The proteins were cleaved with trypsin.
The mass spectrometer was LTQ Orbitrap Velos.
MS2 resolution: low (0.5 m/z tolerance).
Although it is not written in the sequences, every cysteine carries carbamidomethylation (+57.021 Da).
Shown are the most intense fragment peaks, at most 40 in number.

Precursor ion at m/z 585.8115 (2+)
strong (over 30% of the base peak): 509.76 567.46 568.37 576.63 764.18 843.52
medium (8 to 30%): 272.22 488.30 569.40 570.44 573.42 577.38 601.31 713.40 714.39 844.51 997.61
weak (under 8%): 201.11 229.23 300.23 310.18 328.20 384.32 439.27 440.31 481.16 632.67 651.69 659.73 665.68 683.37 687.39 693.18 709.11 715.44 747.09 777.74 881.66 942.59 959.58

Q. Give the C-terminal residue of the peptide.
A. That is arginine (R).

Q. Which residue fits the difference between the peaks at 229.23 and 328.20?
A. For a gap of 98.97, the match is valine (V), with residue mass 99.07.

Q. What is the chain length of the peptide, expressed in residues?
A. Peptide length = 9 residues.

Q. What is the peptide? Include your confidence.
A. [Acetyl]-WVEILSEPR (highly likely)

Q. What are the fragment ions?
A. a(1)+ (201.11) | b(1)+ (229.23) | y(2)+ (272.22) | a(2)+ (300.23) | b(2)-H2O+ (310.18) | b(2)+ (328.20) | y(3)-NH3+ (384.32) | b(3)-H2O+ (439.27) | y(4)+ (488.30) | precursor-H2O++ (576.63) | y(5)+ (601.31) | b(5)+ (683.37) | y(6)+ (714.39) | y(6)+ isotope (715.44) | y(7)+ (843.52) | y(7)+ isotope (844.51) | y(8)+ (942.59)

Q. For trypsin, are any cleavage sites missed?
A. No missed sites.